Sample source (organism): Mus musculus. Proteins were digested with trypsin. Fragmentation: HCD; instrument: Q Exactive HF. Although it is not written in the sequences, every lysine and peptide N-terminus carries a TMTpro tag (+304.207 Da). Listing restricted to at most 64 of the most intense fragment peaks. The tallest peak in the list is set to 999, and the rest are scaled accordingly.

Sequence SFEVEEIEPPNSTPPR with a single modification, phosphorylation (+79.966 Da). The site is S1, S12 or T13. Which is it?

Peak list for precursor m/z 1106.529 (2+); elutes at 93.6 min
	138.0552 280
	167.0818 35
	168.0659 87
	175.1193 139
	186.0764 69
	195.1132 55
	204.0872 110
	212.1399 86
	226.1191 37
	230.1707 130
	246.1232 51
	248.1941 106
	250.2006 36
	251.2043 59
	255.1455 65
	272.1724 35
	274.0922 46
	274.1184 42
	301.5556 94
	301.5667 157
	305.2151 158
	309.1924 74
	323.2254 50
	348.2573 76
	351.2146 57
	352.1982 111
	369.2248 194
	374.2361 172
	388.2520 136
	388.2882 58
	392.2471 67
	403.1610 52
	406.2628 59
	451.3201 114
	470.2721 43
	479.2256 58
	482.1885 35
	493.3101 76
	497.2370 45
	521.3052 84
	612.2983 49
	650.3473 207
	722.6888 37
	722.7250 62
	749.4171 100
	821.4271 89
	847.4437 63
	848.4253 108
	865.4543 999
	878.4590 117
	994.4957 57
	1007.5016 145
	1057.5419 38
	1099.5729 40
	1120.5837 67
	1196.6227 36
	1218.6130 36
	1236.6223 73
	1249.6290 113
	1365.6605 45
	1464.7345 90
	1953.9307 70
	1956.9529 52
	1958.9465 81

Modified at S1: S[+79.9663]FEVEEIEPPNSTPPR. The ion evidence from y8 at 865.4543, y11 at 1236.6223 and y13 at 1464.7345 matches a modified S1 and not a modification on S12. With the modification on S1 there is a fit to y8 at 865.4543, y11 at 1236.6223 and y13 at 1464.7345; with it on T13 there is not.

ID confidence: very strong, 99%
What each peak is: 175.1193 -> y1 +R, 272.1724 -> y2 +P, 369.2248 -> y3 +P, 470.2721 -> y4 +T, 865.4543 -> y8, 994.4957 -> y9 +E, 1236.6223 -> y11 +EI, 1365.6605 -> y12 +E, 1464.7345 -> y13 +V, 255.1455 -> y2-NH3, 351.2146 -> y3-H2O, 352.1982 -> y3-NH3, 847.4437 -> y8-H2O, 848.4253 -> y8-NH3, 1218.6130 -> y11-H2O, 521.3052 -> b2-H3PO4, 650.3473 -> b3-H3PO4, 749.4171 -> b4-H3PO4, 878.4590 -> b5-H3PO4, 1007.5016 -> b6-H3PO4, 1120.5837 -> b7-H3PO4, 1249.6290 -> b8-H3PO4, 1057.5419 -> precursor-H3PO4++, 195.1132 -> internal PP, 497.2370 -> internal PPNST, 305.2151 -> cleaved tag